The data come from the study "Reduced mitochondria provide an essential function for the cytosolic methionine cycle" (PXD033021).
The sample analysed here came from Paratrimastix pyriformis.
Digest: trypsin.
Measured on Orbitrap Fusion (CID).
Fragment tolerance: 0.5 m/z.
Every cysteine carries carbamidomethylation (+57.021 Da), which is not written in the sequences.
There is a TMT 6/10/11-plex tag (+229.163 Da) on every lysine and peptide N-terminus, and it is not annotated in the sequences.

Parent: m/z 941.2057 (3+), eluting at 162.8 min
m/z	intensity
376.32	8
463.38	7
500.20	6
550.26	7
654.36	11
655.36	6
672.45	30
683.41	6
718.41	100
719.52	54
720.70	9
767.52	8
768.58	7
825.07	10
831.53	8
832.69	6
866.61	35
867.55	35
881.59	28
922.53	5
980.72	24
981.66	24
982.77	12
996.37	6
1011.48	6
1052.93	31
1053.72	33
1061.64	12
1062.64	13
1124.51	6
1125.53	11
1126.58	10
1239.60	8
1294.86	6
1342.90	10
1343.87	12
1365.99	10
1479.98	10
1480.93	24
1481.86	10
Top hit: VLLVLVNPSEADPALDDLPASSK
Estimated probability: 99%
PTMs: only the fixed ones; Calculated mass: 2820.5890 Da; Intensity explained: 53%; Backbone bonds with an ion: 12 of 22; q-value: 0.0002; From protein: Uncharacterized protein (PAPYR_8357, A0ABQ8UE69); Location: 565-587
Annotation: 376.32 (y1+); 463.38 (y2+); 550.26 (y3+); 654.36 (b4+); 655.36 (b4+ isotope); 683.41 (b11++); 718.41 (y5+); 719.52 (y5+ isotope); 767.52 (b5+); 831.53 (y6+); 866.61 (b6+); 980.72 (b7+); 996.37 (b17++); 1052.93 (b18++); 1061.64 (y8+); 1125.53 (y20-H2O++ or y20-NH3++); 1342.90 (y11+); 1479.98 (b12+)